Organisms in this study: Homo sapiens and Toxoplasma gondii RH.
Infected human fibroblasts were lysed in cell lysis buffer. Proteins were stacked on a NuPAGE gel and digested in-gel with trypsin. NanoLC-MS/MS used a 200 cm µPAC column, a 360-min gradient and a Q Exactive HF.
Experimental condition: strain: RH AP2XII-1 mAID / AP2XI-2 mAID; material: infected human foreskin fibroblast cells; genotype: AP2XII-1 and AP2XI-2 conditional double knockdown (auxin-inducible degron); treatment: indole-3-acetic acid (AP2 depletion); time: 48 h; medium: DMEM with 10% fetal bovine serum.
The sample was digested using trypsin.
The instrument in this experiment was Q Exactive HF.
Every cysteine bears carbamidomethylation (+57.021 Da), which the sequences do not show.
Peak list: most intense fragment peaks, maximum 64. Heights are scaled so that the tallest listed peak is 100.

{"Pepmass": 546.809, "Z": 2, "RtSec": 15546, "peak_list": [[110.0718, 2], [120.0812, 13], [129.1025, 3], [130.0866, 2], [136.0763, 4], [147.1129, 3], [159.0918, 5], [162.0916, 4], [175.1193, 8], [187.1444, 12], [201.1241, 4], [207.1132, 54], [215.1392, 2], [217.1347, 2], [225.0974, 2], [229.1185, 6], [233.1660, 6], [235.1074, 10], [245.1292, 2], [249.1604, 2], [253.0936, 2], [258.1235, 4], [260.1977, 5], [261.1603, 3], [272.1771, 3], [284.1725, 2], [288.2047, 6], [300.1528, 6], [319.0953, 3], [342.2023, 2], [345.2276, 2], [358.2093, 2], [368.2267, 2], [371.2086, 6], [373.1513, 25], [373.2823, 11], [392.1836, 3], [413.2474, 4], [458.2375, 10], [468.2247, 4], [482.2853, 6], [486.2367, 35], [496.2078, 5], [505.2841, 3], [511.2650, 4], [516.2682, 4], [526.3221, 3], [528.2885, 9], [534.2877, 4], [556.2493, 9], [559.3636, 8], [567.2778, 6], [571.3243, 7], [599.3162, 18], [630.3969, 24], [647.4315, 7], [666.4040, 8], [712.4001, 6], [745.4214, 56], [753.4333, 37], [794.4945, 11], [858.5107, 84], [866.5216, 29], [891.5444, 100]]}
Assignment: SFLDAWLLK
P(correct): 0.99
Formula: C54H81N11O13
Monoisotopic mass: 1091.6015 Da
Share of listed intensity explained: 47%
Bond coverage: 7 of 8
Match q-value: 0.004
Order not shown by the fragments: S1-F2
Ion assignments: 120.0812 = imm(F), 129.1025 = y1-H2O, 130.0866 = y1-NH3, 147.1129 = y1, 159.0918 = imm(W), 207.1132 = a2, 235.1074 = b2, 260.1977 = y2, 371.2086 = internal-AWL, 373.1513 = internal-DAW, 373.2823 = y3, 486.2367 = internal-LDAW, 559.3636 = y4, 630.3969 = y5, 745.4214 = y6, 858.5107 = y7